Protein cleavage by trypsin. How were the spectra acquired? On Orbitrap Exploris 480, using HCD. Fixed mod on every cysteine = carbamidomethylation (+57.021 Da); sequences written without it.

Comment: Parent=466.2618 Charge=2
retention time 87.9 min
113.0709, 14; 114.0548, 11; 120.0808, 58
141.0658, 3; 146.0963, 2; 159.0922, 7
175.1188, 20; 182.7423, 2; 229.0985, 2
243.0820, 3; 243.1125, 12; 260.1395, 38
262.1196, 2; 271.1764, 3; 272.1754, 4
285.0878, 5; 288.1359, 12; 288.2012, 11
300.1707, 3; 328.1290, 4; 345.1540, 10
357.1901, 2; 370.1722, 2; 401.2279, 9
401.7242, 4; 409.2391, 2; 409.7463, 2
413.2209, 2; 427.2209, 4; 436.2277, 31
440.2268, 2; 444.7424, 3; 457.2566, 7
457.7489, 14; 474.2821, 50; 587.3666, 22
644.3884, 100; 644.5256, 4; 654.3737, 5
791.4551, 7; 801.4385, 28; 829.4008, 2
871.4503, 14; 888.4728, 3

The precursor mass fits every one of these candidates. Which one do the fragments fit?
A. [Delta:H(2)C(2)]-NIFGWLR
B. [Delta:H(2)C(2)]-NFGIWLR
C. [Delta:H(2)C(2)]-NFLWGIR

[Delta:H(2)C(2)]-NFGIWLR, choice B.

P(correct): 85%
Annotated peaks: 175.1188 -> y1 | 288.2012 -> y2 | 474.2821 -> y3 | 587.3666 -> y4 | 644.3884 -> y5 | 791.4551 -> y6 | 141.0658 -> b1 | 288.1359 -> b2 | 345.1540 -> b3 | 271.1764 -> y2-NH3 | 328.1290 -> b3-NH3 | 440.2268 -> b4-H2O | 113.0709 -> a1 | 260.1395 -> a2 | 457.2566 -> p-H2O(2+) | 457.7489 -> p-NH3(2+) | 272.1754 -> int. IW-CO | 300.1707 -> int. IW | 357.1901 -> int. GIW | 120.0808 -> Imm-F | 159.0922 -> Imm-W